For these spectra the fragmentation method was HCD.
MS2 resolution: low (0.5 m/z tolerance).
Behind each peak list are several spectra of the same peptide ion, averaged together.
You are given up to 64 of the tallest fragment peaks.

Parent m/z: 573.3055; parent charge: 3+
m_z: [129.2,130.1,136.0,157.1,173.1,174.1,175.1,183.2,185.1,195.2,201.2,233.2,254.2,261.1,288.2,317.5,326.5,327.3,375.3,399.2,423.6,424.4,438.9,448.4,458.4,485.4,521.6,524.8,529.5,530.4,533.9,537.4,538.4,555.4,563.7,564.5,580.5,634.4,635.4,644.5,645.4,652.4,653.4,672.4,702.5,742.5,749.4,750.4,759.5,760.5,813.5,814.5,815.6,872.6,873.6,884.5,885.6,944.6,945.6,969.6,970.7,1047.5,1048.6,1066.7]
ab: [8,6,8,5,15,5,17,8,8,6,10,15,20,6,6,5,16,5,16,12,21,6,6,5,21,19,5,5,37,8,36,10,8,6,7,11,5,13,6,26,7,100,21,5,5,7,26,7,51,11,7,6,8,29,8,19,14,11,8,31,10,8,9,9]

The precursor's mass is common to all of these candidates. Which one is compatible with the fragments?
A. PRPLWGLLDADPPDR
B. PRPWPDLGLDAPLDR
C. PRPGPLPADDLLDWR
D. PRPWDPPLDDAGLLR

Best fit: D
Per candidate, the matched b and y ions number 4 for A, 9 for B, 3 for C and 19 for D.

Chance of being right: 99%
Peaks accounted for:
ion	m/z
y1	175.1
y2	288.2
y3++	201.2
y4	458.4
y5	529.5
y6	644.5
y7	759.5
y8	872.6
y9	969.6
y9++	485.4
y10	1066.7
y10++	533.9
b2	254.2
b4	537.4
b5	652.4
b6	749.4
b6++	375.3
y1-H2O	157.1
y7-NH3	742.5
b5-H2O	634.4
y5 13C	530.4
y6 13C	645.4
b5 13C	653.4
b6 13C	750.4
y7 13C	760.5
y8 13C	873.6
y9 13C	970.7